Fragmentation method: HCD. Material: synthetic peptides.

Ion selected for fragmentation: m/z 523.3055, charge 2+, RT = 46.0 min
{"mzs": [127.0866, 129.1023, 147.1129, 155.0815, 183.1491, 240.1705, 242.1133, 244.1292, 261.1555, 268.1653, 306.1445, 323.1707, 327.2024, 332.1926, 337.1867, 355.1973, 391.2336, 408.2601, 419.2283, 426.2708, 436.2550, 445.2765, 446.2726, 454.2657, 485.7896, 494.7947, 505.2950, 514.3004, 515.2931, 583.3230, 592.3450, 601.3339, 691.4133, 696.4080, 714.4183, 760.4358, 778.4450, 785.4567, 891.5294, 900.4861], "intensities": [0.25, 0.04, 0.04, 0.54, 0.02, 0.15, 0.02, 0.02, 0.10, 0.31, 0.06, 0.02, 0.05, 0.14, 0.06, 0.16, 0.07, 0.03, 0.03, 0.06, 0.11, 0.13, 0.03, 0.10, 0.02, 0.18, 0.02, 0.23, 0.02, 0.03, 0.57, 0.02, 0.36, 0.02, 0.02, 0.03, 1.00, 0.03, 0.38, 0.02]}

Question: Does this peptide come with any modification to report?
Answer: The answer is no.

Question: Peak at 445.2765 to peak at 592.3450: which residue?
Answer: With a residue mass of 147.0684, phenylalanine (F) matches the gap of 147.0685.

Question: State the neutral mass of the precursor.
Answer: The m/z less the proton mass (1.00728), all multiplied by 2, is 1044.596 Da.

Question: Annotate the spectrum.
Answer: 147.1129 = y1 +K | 261.1555 = y2 +N | 332.1926 = y3 +A | 445.2765 = y4 +L | 592.3450 = y5 +F | 691.4133 = y6 +V | 778.4450 = y7 +S | 891.5294 = y8 +L | 446.2726 = y8++ | 494.7947 = y9++ +P | 155.0815 = b2 +GP | 268.1653 = b3 +L | 355.1973 = b4 +S | 454.2657 = b5 +V | 601.3339 = b6 +F | 714.4183 = b7 +L | 785.4567 = b8 +A | 129.1023 = y1-H2O | 244.1292 = y2-NH3 | 760.4358 = y7-H2O | 485.7896 = y9-H2O++ | 337.1867 = b4-H2O | 436.2550 = b5-H2O | 583.3230 = b6-H2O | 696.4080 = b7-H2O | 127.0866 = a2 | 240.1705 = a3 | 327.2024 = a4 | 426.2708 = a5 | 514.3004 = prec-H2O++

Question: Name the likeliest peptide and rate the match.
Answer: {"GPLSVFLANK": "99%"}

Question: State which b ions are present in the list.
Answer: b2, b3, b4, b5, b6, b7 and b8.